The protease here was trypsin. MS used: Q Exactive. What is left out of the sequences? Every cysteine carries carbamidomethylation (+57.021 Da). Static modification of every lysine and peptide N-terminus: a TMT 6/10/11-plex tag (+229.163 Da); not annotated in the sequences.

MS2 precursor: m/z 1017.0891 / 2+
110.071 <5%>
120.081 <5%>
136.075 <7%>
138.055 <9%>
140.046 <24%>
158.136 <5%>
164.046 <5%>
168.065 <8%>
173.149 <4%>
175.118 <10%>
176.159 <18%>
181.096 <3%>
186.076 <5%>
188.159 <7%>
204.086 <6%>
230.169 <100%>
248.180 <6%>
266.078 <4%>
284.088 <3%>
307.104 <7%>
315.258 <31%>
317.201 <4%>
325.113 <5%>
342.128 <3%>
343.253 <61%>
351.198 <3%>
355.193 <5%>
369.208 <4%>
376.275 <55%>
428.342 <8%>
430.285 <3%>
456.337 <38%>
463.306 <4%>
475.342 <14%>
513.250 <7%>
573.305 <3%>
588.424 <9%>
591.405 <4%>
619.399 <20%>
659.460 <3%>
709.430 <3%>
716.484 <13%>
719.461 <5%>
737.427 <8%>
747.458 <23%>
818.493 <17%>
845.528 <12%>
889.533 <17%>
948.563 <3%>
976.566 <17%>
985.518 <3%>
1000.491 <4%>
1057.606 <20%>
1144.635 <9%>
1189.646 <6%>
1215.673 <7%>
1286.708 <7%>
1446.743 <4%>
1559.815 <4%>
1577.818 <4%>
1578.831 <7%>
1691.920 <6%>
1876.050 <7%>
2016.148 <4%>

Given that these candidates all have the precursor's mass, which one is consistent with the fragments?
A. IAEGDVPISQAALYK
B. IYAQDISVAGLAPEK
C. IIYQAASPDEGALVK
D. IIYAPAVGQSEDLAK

IIYQAASPDEGALVK (C).

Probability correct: 0.99
Annotated peaks: 136.075 (imm Y), 230.169 (cleaved tag), 315.258 (a1), 342.128 (int PDE), 343.253 (b1), 376.275 (y1), 428.342 (a2), 456.337 (b2), 475.342 (y2), 588.424 (y3), 591.405 (a3), 619.399 (b3), 659.460 (y4), 716.484 (y5), 719.461 (a4), 747.458 (b4), 818.493 (b5), 845.528 (y6), 889.533 (b6), 948.563 (a7), 976.566 (b7), 1057.606 (y8), 1144.635 (y9), 1215.673 (y10), 1286.708 (y11), 1559.815 (y13-18), 1577.818 (y13)